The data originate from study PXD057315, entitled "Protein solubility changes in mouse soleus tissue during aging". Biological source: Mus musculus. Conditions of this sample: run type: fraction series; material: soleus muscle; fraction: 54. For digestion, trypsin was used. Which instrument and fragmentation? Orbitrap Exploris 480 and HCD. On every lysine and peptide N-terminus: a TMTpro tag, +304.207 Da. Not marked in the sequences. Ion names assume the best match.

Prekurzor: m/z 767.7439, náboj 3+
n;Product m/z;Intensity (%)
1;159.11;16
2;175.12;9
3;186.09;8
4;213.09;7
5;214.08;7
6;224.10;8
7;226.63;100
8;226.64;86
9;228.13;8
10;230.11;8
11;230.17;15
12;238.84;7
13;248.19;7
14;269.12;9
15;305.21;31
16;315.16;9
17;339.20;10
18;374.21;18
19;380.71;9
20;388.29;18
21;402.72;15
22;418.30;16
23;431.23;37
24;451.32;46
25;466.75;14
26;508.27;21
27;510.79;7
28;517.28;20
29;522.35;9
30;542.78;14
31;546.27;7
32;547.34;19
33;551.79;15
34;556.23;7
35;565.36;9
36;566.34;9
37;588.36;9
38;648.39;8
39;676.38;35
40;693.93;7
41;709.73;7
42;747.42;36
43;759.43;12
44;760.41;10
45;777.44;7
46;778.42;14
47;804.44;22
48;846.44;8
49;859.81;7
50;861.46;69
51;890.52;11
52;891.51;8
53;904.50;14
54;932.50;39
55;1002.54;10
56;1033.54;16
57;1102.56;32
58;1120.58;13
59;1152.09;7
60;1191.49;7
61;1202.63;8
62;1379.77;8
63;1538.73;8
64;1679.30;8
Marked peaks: 451.32 is y1 +K, 565.36 is y2 +N, 418.30 is b1 +L, 547.34 is b2 +E, 676.38 is b3 +E, 747.42 is b4 +A, 804.44 is b5 +G, 861.46 is b6 +G, 932.50 is b7 +A, 1033.54 is b8 +T, 1120.58 is b9 +S, 777.44 is y4-64, 890.52 is y5-64, 1102.56 is b9-18, 648.39 is a3, 904.50 is a7, 186.09 is int AGG, 230.11 is int GAT, 315.16 is int SVQ, 305.21 is intact tag
Suggested sequence: LEEAGGATSVQIEM(+15.99)NK
Confidence in the match: confident, 99%
Modified residues: oxidation on M14; Formula: C85[13C]14H167N21[15N]4O34S; Precursor error: -3.5 ppm; Intensity explained: 41%; Backbone bonds with an ion: 11 of 15; Observed mass: 2300.210 Da; Stretches of unproven order: V10-M14